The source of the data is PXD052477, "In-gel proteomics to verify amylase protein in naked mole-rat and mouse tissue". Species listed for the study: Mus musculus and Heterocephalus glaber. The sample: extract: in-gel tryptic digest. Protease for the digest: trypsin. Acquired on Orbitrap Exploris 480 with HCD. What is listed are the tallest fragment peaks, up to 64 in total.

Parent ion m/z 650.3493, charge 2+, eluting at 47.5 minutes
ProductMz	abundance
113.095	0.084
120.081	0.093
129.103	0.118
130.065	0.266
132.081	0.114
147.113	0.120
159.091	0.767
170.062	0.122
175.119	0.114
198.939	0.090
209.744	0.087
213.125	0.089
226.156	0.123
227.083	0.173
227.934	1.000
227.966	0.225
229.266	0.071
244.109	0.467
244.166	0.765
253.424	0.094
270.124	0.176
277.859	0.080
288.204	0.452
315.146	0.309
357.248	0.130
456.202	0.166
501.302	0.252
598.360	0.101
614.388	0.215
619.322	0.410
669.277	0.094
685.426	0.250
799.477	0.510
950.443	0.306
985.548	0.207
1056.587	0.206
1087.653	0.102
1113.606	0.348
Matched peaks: 147.113: y1 +K, 244.166: y2 +P, 357.248: y3 +L, 501.302: y5 +GS, 614.388: y6 +L, 685.426: y7 +A, 985.548: y9 +WN, 1056.587: y10 +A, 1113.606: y11 +G, 244.109: b2 +WG, 315.146: b3 +A, 129.103: y1-H2O, 226.156: y2-H2O, 669.277: b6-NH3, 159.091: imm W
Possible sequences:
1. WGAWNALGSLPK (0.99)
Monoisotopic mass: 1298.6772 Da
Matched intensity: 47%
Bonds covered: 9 of 11
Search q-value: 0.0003
Source protein: Delta(3)-Delta(2)-enoyl-CoA isomerase (Eci2, G5C8W8)
Protein positions: 57-68
Organism: Heterocephalus glaber
Observed mass: 1298.684 Da
Residues the ladder does not order: W4-N5, G8-S9